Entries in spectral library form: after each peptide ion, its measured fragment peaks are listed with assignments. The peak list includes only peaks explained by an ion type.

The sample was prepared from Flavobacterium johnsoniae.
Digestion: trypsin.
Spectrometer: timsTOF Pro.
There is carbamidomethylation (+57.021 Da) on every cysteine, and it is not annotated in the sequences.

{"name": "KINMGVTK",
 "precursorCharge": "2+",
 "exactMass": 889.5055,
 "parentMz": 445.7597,
 "m_z": [248.164, 303.112, 404.247, 436.751, 437.247, 517.283, 544.281, 631.320, 643.360, 649.335, 762.418],
 "I": [7, 14, 7, 6, 6, 13, 23, 13, 25, 100, 32],
 "ann": ["y2", "internal NMG", "y4", "precursor-H2O^2", "precursor-NH3^2", "y5-H2O", "b5", "y6-H2O", "b6", "y6", "y7"]}
Reliability: fairly confident

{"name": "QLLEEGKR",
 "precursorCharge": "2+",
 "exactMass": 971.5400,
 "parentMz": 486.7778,
 "m_z": [303.209, 360.239, 366.203, 472.259, 489.276, 600.319, 618.321, 731.403, 972.544],
 "I": [8, 22, 13, 5, 41, 6, 81, 100, 18],
 "ann": ["y2", "y3", "y6^2", "y4-NH3", "y4", "y5-H2O", "y5", "y6", "precursor"]}
Reliability: confident